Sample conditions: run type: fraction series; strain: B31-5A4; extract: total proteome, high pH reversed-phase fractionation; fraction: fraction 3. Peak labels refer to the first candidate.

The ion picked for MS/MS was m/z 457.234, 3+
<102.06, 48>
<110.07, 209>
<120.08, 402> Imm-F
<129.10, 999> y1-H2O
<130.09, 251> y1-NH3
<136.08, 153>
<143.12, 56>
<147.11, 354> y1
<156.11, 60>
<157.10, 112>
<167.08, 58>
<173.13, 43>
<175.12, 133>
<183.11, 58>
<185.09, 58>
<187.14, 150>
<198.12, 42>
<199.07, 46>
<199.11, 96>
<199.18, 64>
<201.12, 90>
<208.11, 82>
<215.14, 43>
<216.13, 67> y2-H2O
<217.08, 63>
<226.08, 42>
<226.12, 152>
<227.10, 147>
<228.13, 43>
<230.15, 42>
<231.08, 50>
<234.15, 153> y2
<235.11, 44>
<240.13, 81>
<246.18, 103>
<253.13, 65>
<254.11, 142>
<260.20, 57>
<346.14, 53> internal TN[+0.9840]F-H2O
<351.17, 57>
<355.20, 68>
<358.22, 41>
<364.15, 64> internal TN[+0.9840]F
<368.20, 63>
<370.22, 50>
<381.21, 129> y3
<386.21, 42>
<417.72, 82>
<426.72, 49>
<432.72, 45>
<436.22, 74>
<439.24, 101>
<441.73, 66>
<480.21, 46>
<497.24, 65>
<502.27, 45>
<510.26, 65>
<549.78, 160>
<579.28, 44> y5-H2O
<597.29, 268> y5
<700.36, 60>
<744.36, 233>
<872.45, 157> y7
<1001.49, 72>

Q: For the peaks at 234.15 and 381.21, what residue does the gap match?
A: The peaks are 147.06 apart, matching phenylalanine (F) with residue mass 147.07.

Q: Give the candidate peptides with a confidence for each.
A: [+42.0106]-NNNIFKTN[+0.9840]FSK - very likely, 90%

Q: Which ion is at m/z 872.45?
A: m/z 872.45, ion y7, the last 7 residues (FKTNFSK), charge 1+.

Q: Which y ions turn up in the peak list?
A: y1, y2, y3, y5 and y7.